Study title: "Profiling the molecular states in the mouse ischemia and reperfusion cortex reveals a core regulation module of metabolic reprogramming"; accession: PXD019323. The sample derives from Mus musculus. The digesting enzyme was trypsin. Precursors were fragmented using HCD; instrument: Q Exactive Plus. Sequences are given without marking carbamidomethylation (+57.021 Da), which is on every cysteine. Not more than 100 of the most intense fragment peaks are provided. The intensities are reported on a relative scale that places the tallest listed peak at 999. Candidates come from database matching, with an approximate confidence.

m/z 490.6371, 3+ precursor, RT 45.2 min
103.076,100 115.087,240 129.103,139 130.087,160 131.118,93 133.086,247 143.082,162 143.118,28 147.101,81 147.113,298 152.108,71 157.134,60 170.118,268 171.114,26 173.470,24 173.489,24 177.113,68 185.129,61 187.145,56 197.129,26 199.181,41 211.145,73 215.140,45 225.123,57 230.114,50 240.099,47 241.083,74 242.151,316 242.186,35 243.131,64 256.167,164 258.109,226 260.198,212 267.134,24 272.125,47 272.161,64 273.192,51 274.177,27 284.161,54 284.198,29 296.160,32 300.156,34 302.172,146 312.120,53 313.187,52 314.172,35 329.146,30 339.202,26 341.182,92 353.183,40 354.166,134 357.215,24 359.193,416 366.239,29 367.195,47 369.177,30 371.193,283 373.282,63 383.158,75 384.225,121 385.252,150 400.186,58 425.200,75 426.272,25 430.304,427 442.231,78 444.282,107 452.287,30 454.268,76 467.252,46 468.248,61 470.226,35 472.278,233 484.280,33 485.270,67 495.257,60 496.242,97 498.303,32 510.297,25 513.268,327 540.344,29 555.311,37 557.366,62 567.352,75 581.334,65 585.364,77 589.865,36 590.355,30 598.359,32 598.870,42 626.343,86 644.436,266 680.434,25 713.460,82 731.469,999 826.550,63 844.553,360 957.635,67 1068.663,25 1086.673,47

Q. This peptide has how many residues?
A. 13 amino acid residues.

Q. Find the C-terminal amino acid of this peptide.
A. Lysine, i.e. K.

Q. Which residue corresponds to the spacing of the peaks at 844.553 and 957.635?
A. gap=113.082; residue=leucine or isoleucine (L/I); residue mass=113.084

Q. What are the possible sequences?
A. AALQELLSK(+86.04)GLIK (very likely, 90%)

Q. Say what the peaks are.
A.
a2: 115.087
y1-H2O: 129.103
y1-NH3: 130.087
b2: 143.082
int. GL-CO: 143.118
y1: 147.113
int. AL-CO: 157.134
int. GL: 171.114
int. AL: 185.129
y3++: 187.145
int. QE-CO: 230.114
int. QE-H2O: 240.099
int. LQ: 242.151
y2-H2O: 242.186
b3: 256.167
int. QE: 258.109
y2: 260.198
int. K(+86.04)G: 272.161
int. SK(+86.04)-CO: 274.177
int. SK(+86.04)-H2O: 284.161
int. GLI: 284.198
int. SK(+86.04): 302.172
int. ALQ: 313.187
int. SK(+86.04)G-H2O: 341.182
int. LQE-H2O: 353.183
int. SK(+86.04)G: 359.193
y6++: 366.239
b4-NH3: 367.195
int. LQE: 371.193
y3: 373.282
b4: 384.225
y4: 430.304
int. ALQE: 442.231
int. LSK(+86.04)G: 472.278
int. LQEL: 484.280
a5: 485.270
b5-H2O: 495.257
b5-NH3: 496.242
b5: 513.268
y10-H2O++: 598.870
y5: 644.436
y6-H2O: 713.460
y6: 731.469
y7-H2O: 826.550
y7: 844.553
y8: 957.635
y9-H2O: 1068.663
y9: 1086.673